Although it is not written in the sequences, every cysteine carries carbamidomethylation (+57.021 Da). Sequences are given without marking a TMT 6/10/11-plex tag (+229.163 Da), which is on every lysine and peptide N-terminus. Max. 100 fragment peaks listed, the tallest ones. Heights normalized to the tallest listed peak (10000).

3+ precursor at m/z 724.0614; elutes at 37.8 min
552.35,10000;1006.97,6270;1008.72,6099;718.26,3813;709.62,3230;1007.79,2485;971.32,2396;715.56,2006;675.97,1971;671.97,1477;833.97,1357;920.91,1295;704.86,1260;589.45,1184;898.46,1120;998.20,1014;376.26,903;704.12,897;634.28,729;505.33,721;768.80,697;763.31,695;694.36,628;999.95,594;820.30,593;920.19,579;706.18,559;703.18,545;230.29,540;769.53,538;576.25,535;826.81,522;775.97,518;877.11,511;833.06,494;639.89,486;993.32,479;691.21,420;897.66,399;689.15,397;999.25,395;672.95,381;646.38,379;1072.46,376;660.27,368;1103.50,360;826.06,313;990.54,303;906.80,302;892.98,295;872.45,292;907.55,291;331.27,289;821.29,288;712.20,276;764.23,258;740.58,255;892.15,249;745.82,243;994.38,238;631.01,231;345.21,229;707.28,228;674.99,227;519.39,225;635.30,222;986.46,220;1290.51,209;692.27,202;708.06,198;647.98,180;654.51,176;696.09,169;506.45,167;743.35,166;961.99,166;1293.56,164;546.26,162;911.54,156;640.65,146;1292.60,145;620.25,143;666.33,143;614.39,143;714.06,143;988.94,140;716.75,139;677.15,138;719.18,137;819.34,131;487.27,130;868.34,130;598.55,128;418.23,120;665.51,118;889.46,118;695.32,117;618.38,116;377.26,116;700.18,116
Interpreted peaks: 331.27: b1+; 376.26: y1+; 377.26: y1+ M+1; 505.33: y2+; 506.45: y2+ M+1; 519.39: b3+; 589.45: b7++; 634.28: y3+; 635.30: y3+ M+1; 639.89: b8++; 675.97: y7++; 691.21: b5+; 692.27: b5+ M+1; 704.86: b9++; 718.26: p-H2O+++; 740.58: y8++; 763.31: y4+; 764.23: y4+ M+1; 768.80: b10++; 775.97: y9++; 820.30: b6+; 821.29: b6+ M+1; 877.11: y11++; 920.91: y12++; 993.32: y6+; 994.38: y6+ M+1
Likeliest peptide: TSTTAEKTEEEEK - 99%
Mods: only the fixed ones | Intensity explained: 25% | Protein match: ATP-dependent RNA helicase DDX19A (Ddx19a, Q61655) | Residues: 40-52 | Protein's organism: Mus musculus | Residues the ladder does not order: none

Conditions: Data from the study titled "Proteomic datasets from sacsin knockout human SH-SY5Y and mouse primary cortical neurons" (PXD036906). Sample: Mus musculus. Digestion was done with trypsin. Dissociation method: CID. Low-resolution MS/MS; allow 0.5 m/z on fragment masses.